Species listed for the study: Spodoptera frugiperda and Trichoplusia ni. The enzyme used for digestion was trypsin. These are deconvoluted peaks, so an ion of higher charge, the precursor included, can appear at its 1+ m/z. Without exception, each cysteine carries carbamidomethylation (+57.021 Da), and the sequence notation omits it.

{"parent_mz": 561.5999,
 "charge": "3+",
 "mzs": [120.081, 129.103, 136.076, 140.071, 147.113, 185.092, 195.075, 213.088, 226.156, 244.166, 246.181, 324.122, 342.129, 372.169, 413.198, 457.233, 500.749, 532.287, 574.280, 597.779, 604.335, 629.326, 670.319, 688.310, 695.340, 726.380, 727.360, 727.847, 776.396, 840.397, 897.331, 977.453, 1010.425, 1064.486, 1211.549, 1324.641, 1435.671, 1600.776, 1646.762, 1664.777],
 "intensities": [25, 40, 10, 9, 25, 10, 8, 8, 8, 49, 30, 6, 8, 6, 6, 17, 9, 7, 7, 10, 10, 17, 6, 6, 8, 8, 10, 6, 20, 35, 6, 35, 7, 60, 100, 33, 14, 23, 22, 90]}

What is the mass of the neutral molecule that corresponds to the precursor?
First m/z − 1.00728, then × 3: 1681.778 Da.

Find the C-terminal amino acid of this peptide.
Lysine, K.

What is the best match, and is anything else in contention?
QTEIFSHFM(+15.99)SNTPK 0.99

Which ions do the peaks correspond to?
y1 (147.11); y2 (244.17); y7 (840.40); y8 (977.45); y9 (1064.49); y10 (1211.55); y11 (1324.64); y1-H2O (129.10); y2-H2O (226.16); y6-CH4SO (629.33); y7-CH4SO (776.40); y12-H2O (1435.67); b2-NH3 (213.09); b3-NH3 (342.13); b7-H2O++ (413.20); int FSH (372.17); imm(F) (120.08)